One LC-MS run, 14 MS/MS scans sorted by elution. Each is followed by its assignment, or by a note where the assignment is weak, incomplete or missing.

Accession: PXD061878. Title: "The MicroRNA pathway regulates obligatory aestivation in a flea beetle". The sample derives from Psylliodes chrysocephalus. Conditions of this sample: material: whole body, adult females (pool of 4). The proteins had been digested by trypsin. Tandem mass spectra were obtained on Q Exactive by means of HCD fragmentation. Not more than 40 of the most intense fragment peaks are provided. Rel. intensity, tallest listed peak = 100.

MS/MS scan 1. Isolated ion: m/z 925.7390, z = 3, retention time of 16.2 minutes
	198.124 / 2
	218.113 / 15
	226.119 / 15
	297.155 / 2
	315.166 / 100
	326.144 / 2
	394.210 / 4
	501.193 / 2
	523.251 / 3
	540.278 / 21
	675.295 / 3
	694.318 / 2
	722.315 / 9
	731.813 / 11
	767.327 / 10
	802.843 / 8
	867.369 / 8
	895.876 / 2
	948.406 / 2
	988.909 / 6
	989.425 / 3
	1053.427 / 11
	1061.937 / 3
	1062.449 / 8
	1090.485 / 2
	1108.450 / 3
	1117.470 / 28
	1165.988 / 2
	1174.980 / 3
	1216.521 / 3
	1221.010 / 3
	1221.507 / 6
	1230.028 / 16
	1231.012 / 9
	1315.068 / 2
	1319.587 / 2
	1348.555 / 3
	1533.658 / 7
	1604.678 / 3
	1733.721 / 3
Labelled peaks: 315.166 [y3], 1117.470 [b23++], 540.278 [y5], 1230.028 [b25++], 218.113 [y2], 226.119 [int(QP)], 1053.427 [b22++], 731.813 [b15++], 767.327 [b16++], 722.315 [b7], 802.843 [b17++], 867.369 [b18++], 1533.658 [b16], 1221.507 [b25-NH3++], 988.909 [b21++], 394.210 [int(PQPA)], 1108.450 [b23-H2O++], 1348.555 [b13], 1604.678 [b17], 1733.721 [b18], 1221.010 [b25-H2O++], 523.251 [y5-NH3], 895.876 [b19++], 198.124 [int(QP-CO)], 1090.485 [b11], 297.155 [y3-H2O], 326.144 [b3], 694.318 [a7], 1165.988 [b24++], 948.406 [b9]
Ranking:
* STHSTAHPEAAEEGGAAEGGEEQPQPAQ with an M+2 precursor | almost certain

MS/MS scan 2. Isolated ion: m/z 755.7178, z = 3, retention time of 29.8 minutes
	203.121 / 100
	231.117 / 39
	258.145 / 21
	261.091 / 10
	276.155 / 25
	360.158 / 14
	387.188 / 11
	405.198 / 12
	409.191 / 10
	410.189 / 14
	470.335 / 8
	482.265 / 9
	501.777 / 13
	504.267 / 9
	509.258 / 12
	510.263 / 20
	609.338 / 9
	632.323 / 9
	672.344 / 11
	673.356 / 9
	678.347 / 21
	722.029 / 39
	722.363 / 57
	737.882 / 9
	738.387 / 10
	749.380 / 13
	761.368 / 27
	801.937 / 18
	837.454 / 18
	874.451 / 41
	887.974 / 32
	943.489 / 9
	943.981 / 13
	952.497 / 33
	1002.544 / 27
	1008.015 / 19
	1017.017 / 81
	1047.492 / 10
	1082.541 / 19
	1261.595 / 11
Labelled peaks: 203.121 [a2], 1017.017 [y17++], 722.363 [y18+++ iso1], 874.451 [y7], 231.117 [b2], 722.029 [y18+++], 952.497 [y16++], 887.974 [y15++], 761.368 [y6], 1002.544 [y8], 276.155 [y2], 258.145 [y2-H2O], 678.347 [y17+++], 1008.015 [y17-H2O++], 1082.541 [y18++], 801.937 [y13++], 837.454 [y14++], 360.158 [b3], 749.380 [precursor-NH3+++], 943.981 [y16-NH3++], 501.777 [y8++], 405.198 [y3], 1261.595 [b11], 387.188 [y3-H2O], 261.091 [int(ME)], 738.387 [y12++ iso1], 632.323 [y5], 504.267 [y4], 673.356 [y11++], 943.489 [y16-H2O++], 737.882 [y12++]
Ranking:
* VMEETAKEETIKIEQVEEK with an M+2 precursor | almost certain

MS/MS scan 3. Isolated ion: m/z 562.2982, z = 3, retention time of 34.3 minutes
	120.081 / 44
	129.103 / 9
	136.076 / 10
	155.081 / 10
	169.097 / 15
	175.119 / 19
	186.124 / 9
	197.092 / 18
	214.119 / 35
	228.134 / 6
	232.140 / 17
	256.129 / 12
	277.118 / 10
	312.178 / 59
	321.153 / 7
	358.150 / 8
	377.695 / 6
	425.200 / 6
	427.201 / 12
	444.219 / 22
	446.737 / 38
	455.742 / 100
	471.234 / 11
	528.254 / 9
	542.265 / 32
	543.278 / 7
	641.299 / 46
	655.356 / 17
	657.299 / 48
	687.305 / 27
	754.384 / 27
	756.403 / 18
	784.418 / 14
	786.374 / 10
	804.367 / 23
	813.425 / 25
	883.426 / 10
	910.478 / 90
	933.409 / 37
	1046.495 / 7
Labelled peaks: 687.305 [y6], 444.219 [y4], 175.119 [y1], 232.140 [y2], 784.418 [b7], 786.374 [y7]
Ranking:
* AKELINDLVNEPDGR with an M+2 precursor | highly likely

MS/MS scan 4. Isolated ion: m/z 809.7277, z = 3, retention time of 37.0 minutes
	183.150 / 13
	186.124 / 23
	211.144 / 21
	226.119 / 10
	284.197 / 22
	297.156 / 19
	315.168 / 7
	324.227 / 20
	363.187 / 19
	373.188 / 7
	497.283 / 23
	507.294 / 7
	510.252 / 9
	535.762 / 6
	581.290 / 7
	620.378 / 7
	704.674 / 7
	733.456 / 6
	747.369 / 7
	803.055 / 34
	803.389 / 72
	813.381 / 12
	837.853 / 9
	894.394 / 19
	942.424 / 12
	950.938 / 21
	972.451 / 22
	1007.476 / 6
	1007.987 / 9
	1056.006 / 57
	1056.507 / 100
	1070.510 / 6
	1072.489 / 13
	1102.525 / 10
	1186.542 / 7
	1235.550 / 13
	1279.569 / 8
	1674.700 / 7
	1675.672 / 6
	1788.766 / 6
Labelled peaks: 1056.507 [y18++ iso1], 803.389 [precursor-NH3+++], 1056.006 [y18++], 803.055 [precursor-H2O+++], 186.124 [int(GK)], 211.144 [int(PI)], 950.938 [y16++], 324.227 [int(PII)], 297.156 [b3-H2O], 363.187 [y3], 894.394 [y15++], 183.150 [int(PI-CO)], 813.381 [y7], 942.424 [y8], 837.853 [y14++], 510.252 [y4], 620.378 [b6-H2O], 1674.700 [y14], 581.290 [y5], 507.294 [b5-H2O], 315.168 [b3], 1070.510 [y9], 733.456 [b7-H2O], 535.762 [y9++], 1007.476 [y17++]
Ranking:
* EGKPIIIC(cam)EEADKETMAFSEK with an M+2 precursor | almost certain

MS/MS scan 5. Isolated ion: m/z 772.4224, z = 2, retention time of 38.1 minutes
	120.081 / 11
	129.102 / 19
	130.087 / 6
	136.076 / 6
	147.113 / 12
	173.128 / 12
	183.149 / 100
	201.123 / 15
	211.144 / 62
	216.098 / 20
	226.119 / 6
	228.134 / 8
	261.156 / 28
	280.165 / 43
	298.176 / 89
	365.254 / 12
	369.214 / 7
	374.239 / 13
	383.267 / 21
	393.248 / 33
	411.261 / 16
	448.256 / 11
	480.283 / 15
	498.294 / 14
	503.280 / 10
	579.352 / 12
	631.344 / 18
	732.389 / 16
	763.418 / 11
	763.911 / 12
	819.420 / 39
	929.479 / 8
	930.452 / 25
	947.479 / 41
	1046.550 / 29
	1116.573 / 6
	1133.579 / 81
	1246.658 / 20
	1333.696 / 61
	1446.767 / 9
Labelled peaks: 183.149 [a2], 298.176 [b3], 1133.579 [y11], 211.144 [b2], 1333.696 [y13], 280.165 [b3-H2O], 947.479 [y9], 819.420 [y8], 393.248 [b4-H2O], 1046.550 [y10], 261.156 [y2], 930.452 [y9-NH3], 383.267 [a4], 216.098 [int(QS)], 1246.658 [y12], 129.102 [y1-H2O], 631.344 [y6], 732.389 [y7], 411.261 [b4], 201.123 [int(LS)], 480.283 [b5-H2O], 498.294 [b5], 374.239 [y3], 147.113 [y1], 763.911 [precursor-NH3++], 579.352 [b6-H2O], 173.128 [int(LS-CO)], 763.418 [precursor-H2O++], 503.280 [y4], 1446.767 [y14], 228.134 [int(VQ)], 929.479 [y9-H2O], 130.087 [y1-NH3]
Ranking:
* PLSISVQSTGAELNK | almost certain

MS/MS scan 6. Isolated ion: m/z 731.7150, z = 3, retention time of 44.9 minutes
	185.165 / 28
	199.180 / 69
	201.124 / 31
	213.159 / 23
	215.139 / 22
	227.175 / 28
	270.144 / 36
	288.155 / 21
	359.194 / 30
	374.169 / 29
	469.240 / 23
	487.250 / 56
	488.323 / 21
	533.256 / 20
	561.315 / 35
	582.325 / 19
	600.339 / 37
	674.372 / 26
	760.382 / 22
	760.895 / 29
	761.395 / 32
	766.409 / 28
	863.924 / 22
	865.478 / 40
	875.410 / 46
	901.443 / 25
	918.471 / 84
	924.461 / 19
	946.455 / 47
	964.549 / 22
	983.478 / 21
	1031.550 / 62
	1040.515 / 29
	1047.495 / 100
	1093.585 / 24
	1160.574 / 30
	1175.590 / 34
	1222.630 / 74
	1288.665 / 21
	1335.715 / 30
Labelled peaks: 1047.495 [y10], 918.471 [b9], 1031.550 [b10], 946.455 [y9], 875.410 [y8], 270.144 [int(ISS-H2O)], 201.124 [y2-NH3], 1160.574 [y11], 901.443 [b9-NH3], 760.382 [y7], 288.155 [int(ISS)], 533.256 [y5]
Ranking:
* KIISSSGMNIITADNLDEAAK with an M+2 precursor | highly likely

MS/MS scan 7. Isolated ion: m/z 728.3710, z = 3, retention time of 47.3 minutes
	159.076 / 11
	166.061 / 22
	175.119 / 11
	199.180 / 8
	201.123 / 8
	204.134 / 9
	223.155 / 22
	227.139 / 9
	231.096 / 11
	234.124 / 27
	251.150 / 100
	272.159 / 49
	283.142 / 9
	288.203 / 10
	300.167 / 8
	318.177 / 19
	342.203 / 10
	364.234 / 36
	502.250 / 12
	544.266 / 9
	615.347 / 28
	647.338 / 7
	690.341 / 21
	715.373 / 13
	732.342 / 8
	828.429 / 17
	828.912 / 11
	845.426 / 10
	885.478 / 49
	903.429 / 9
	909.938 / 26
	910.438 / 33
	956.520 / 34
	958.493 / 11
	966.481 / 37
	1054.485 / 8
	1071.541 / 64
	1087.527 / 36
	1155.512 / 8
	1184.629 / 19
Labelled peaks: 251.150 [b2], 966.481 [y17++], 1087.527 [y10], 364.234 [b3], 910.438 [y16++ iso1], 909.938 [y16++], 223.155 [a2], 690.341 [y18+++], 318.177 [y3], 544.266 [y10++], 204.134 [y2], 300.167 [y3-H2O], 647.338 [y6]
Ranking:
* LHLYGVQFHPEVDLTDNGK with an M+1 precursor | highly likely

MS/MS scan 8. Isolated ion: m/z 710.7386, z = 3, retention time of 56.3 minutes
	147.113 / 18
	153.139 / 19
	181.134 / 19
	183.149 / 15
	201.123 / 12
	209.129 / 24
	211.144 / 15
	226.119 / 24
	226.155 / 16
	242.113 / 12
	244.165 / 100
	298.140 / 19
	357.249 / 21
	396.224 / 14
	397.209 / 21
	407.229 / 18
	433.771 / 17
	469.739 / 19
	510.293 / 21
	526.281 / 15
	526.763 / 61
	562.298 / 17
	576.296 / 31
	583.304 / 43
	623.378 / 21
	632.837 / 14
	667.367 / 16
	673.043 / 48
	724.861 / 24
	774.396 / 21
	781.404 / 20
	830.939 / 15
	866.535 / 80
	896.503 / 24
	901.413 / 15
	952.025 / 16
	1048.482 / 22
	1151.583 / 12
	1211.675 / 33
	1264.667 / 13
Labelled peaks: 244.165 [y2], 866.535 [y8], 673.043 [y18+++], 583.304 [b10++], 896.503 [y16++], 226.119 [int(PQ)], 397.209 [int(VPEA)], 510.293 [int(PEAVI)], 357.249 [y3], 623.378 [int(PEAVIL)], 781.404 [b14++], 298.140 [int(PEA)], 147.113 [y1], 433.771 [y8++], 952.025 [y17-NH3++], 226.155 [y2-H2O], 183.149 [a2], 830.939 [b15++], 526.281 [b9++], 211.144 [b2], 632.837 [b11++], 396.224 [b4], 1264.667 [b11]
Ranking:
* IPQGLLYEHNVPEAVILPK | almost certain

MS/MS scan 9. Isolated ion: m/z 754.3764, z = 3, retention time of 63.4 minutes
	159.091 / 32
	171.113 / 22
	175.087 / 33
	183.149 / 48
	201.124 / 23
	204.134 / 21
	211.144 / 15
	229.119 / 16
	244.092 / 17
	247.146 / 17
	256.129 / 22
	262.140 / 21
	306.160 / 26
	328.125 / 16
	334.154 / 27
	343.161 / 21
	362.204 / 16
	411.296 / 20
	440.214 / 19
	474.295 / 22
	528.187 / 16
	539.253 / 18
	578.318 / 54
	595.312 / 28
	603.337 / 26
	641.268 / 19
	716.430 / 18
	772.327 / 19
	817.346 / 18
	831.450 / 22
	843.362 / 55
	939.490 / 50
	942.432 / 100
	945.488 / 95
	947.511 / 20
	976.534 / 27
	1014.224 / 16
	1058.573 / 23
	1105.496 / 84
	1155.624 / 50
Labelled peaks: 942.432 [b9], 945.488 [y8], 1105.496 [b10], 843.362 [b8], 578.318 [y10++], 1155.624 [y10], 183.149 [int(PI-CO)], 603.337 [y5], 1058.573 [y9], 201.124 [int(DI-CO)], 831.450 [y7], 171.113 [int(AV)], 474.295 [y4], 343.161 [int(IND)], 262.140 [y2], 440.214 [int(PIND)], 772.327 [b7], 244.092 [int(DAG)], 229.119 [int(DI)], 211.144 [int(PI)]
Ranking:
* YDAGDHLAVYPINDIELVDK with an M+1 precursor | almost certain

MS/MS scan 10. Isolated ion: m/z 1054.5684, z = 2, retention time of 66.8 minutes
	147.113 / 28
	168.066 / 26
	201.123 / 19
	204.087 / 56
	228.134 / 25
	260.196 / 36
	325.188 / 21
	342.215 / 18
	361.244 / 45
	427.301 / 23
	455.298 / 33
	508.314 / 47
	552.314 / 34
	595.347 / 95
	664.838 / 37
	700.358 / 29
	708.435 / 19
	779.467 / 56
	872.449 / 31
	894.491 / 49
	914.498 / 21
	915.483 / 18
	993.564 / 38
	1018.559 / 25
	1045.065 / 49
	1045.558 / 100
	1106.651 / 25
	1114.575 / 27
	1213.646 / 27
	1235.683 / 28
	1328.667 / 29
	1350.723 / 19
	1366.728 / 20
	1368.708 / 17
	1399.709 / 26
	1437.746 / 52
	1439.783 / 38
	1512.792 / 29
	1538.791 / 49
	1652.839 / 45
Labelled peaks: 1045.558 [precursor-NH3++], 595.347 [y5], 779.467 [y7], 1437.746 [y13], 1045.065 [precursor-H2O++], 894.491 [y8], 1538.791 [y14], 508.314 [y4], 361.244 [y3], 1652.839 [y15], 993.564 [y9], 664.838 [b12++], 260.196 [y2], 552.314 [b5-NH3], 455.298 [b4], 872.449 [b8], 700.358 [b13++], 1328.667 [b12], 1512.792 [b14], 147.113 [y1], 1235.683 [y11], 1114.575 [b10], 1213.646 [b11], 1399.709 [b13], 1106.651 [y10], 228.134 [int(NL)], 427.301 [a4], 325.188 [b3-NH3], 708.435 [y6], 201.123 [int(IS)], 1350.723 [y12], 342.215 [b3]
Ranking:
* KVNLNTSDELVDAISFTLK with an M+1 precursor | almost certain

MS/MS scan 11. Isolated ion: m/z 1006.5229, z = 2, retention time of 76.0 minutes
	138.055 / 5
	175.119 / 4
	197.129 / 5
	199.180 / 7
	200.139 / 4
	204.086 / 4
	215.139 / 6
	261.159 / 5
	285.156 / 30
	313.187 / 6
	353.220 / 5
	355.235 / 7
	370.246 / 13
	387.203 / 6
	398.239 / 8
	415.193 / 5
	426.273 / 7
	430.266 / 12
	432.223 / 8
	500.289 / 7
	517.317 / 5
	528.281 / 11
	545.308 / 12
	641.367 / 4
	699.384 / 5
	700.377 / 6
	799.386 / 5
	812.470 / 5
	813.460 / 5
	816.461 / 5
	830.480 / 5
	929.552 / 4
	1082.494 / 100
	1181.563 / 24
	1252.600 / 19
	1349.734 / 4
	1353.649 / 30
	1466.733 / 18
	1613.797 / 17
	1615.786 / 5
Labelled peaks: 1082.494 [y10], 1353.649 [y13], 285.156 [b3], 1181.563 [y11], 1252.600 [y12], 1466.733 [y14], 1613.797 [y15], 370.246 [a4], 545.308 [b5], 528.281 [b5-NH3], 432.223 [int(GNIF)], 398.239 [b4], 215.139 [int(LT)], 261.159 [int(IF)], 197.129 [int(VP)], 812.470 [b8-H2O], 517.317 [a5], 830.480 [b8], 929.552 [b9], 175.119 [y1], 641.367 [b6-NH3]
Ranking:
* IGNIFLTAVPGEFTTMSGR with an M+1 precursor | almost certain

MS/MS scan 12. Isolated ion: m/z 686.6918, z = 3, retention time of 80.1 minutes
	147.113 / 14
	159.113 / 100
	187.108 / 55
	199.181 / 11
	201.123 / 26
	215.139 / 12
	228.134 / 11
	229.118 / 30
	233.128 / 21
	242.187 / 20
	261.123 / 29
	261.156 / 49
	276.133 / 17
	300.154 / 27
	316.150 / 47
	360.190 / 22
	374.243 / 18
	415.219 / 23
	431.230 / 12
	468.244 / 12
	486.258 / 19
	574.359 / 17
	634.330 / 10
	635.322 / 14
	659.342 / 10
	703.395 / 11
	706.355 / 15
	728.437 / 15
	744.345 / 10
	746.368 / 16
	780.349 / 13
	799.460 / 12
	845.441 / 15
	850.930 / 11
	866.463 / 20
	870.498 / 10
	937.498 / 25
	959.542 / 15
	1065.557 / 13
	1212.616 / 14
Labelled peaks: 159.113 [a2], 187.108 [b2], 261.156 [y2], 316.150 [b3], 229.118 [int(VE)], 261.123 [int(PY)], 300.154 [int(EVA)], 201.123 [int(SI)], 937.498 [y8], 415.219 [b4], 360.190 [int(PYV)], 233.128 [int(PY-CO)], 866.463 [y7], 242.187 [int(LK)], 486.258 [b5], 374.243 [y3], 276.133 [int(FQ)], 574.359 [y5], 746.368 [b7], 845.441 [b8], 706.355 [int(PYVFQA)], 635.322 [int(PYVFQ)], 1212.616 [y10], 1065.557 [y9], 431.230 [int(VAPY)], 468.244 [b5-H2O], 703.395 [y6]
Ranking:
* SVEVAPYVFQAYESILKN with an M+1 precursor | almost certain

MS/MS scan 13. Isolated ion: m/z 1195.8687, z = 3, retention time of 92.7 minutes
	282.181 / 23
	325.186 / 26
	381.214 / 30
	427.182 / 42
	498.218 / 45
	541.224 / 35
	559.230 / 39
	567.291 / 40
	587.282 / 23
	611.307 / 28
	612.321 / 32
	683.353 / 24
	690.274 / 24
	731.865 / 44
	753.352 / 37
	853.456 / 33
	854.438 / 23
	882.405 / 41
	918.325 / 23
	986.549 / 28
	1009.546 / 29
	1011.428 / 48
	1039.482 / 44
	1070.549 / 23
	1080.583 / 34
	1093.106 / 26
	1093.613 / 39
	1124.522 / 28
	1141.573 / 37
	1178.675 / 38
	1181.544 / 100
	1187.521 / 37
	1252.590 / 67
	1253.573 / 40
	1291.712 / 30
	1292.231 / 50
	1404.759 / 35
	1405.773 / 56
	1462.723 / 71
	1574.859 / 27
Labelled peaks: 1181.544 [y10], 1462.723 [y13], 1252.590 [y11], 1011.428 [y8], 731.865 [y13++], 882.405 [y7], 567.291 [y4], 559.230 [b5], 753.352 [y6], 541.224 [b5-H2O], 381.214 [y3], 1124.522 [y9], 325.186 [int(NPL)], 690.274 [b6], 587.282 [int(PLNFD)], 282.181 [int(PLA)], 918.325 [b8-NH3]
Ranking:
* EDTNVMMNPLNFDLEENDPLAGLEEGEWSFK with an M+2 precursor | more likely than not
* EDTNVMMN(deam)PLNFDLEENDPLAGLEEGEWSFK with an M+1 precursor | less likely

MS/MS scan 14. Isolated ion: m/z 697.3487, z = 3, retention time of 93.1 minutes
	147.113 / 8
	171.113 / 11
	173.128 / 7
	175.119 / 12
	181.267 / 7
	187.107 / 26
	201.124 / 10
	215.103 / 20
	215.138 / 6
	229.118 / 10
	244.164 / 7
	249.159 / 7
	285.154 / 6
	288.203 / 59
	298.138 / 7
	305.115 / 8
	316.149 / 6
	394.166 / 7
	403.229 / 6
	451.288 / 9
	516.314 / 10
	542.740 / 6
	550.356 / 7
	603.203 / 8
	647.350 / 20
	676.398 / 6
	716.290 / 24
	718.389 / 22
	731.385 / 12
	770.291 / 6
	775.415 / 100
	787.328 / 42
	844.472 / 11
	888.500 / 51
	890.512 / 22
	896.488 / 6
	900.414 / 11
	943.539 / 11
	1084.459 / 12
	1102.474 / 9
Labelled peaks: 775.415 [y7], 288.203 [y2], 888.500 [y8], 787.328 [b7], 187.107 [int(SV)], 716.290 [b6], 718.389 [y6], 647.350 [y5], 175.119 [y1], 1084.459 [b10-H2O], 171.113 [int(LG)], 900.414 [b8], 229.118 [int(ID)], 201.124 [int(ID-CO)], 516.314 [y4], 1102.474 [b10], 603.203 [b5], 298.138 [int(IDS-H2O)], 770.291 [b7-NH3], 403.229 [y3], 316.149 [int(IDS)]
Ranking:
* DPM(ox)ENLAIDSVLGAMLDIR with an M+1 precursor | almost certain